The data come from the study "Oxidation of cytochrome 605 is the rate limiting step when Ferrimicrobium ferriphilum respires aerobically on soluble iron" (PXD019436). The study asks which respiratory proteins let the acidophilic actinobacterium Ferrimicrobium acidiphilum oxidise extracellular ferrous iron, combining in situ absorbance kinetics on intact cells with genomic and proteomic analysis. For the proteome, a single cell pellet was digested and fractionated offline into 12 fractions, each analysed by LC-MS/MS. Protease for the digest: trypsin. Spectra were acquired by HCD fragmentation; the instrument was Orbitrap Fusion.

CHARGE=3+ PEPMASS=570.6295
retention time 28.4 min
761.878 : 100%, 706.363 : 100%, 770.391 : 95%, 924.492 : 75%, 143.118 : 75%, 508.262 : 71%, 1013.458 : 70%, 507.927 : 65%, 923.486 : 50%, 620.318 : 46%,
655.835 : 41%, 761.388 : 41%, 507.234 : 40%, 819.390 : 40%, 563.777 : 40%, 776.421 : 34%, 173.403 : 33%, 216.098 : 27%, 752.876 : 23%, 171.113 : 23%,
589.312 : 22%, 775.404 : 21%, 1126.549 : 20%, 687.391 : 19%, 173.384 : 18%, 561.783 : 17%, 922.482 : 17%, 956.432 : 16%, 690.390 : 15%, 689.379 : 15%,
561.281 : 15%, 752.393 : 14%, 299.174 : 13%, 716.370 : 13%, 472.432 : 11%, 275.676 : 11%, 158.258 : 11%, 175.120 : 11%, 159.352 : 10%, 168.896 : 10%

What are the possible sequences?
AVQTALIGHCELQGNR
Match probability: 0.99

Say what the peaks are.
a2 (143.12), b2 (171.11), y1 (175.12), b3 (299.17), y9 2+ (507.23), y10 2+ (563.78), y11 2+ (620.32), y12 2+ (655.84), y13 2+ (706.36), y6 (716.37), y14-H2O 2+ (761.39), y14-NH3 2+ (761.88), y14 2+ (770.39), y7 (819.39), y8 (956.43), y9 (1013.46), y10 (1126.55)

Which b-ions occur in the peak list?
b2 and b3.

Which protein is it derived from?
Phage tail sheath protein (FEAC_28460, A0A0D8FR14), residues 269 to 284.

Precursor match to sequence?
m/z calculated: 570.6299. Resulting error: -0.7 ppm.

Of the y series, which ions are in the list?
y1, y6, y7, y8, y9, y10, y11, y12, y13 and y14.